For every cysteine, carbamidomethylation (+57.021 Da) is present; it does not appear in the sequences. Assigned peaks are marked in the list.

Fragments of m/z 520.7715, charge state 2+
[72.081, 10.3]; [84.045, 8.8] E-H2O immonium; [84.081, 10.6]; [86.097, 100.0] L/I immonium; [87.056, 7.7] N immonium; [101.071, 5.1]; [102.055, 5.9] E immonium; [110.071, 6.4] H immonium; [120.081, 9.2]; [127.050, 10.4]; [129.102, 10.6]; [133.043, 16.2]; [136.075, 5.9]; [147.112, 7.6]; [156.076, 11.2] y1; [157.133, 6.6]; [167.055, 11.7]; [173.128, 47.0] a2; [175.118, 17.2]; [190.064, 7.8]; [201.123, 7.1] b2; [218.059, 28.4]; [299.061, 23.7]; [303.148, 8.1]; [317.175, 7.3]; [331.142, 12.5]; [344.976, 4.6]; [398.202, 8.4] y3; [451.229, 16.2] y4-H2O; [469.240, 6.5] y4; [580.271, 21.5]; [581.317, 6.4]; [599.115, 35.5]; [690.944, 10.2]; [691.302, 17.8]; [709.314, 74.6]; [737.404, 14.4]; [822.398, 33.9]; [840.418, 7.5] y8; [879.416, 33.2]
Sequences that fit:
  SLGSNIAIEH, probability 90%
Elemental formula: C44H73N13O16; Mass error: -1.3 ppm; Backbone bonds with an ion: 4 of 9; Protein: Choline transporter-like protein (A0A5K4F551); Organism: Schistosoma mansoni; Precursor neutral mass: 1039.528 Da; Stretches of unproven order: S1-L2, G3-I6, I8-E9
Probably co-isolated: CGIEEFER/2 at m/z 520.23, with 175.118: y1, 218.059: b2, 331.142: b3, 580.271: y4, 709.314: y5, 822.398: y6, 879.416: y7

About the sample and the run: This one is from Schistosoma mansoni. Recorded for this sample: material: esophageal fragment of adult worm; time: adult, 45 days after mouse infection. The enzyme used for digestion was trypsin. The instrument was Q Exactive HF.